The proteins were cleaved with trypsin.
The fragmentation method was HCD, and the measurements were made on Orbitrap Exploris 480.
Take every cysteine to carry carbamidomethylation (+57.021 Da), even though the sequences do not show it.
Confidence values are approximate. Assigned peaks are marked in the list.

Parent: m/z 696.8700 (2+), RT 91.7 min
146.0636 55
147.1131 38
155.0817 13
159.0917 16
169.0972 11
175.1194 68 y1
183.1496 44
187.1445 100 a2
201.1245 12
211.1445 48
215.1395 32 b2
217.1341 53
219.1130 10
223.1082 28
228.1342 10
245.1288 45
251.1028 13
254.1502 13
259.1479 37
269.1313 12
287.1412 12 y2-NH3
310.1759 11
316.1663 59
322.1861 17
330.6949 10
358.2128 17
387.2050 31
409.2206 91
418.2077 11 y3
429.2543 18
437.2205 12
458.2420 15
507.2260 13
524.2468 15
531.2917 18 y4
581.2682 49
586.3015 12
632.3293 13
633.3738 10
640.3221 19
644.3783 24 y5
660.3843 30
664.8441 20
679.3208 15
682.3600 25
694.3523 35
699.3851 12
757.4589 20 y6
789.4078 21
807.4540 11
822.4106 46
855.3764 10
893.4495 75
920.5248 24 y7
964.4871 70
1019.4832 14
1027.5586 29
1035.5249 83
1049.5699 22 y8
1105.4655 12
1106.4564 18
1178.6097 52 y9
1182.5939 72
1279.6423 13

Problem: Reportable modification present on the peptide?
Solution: None.

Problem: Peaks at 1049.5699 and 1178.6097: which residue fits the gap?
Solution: Difference 129.0398, in line with glutamate (E) (residue mass 129.0426).

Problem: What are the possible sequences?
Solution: TIEEYLLINER
Probability: 99%
Other contenders: none in contention

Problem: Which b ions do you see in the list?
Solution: b2.

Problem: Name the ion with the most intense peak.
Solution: m/z 187.1445 = a2; the first 2 residues (TI), charge 1+, minus CO.

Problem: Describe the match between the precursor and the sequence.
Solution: The calculated m/z comes out at 696.8721, for an error of -3.0 ppm.

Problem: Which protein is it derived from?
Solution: Piezo-type mechanosensitive ion channel component (A0A8R2LUD8), residues 661 to 671 (other genes whose proteins hold it: 9).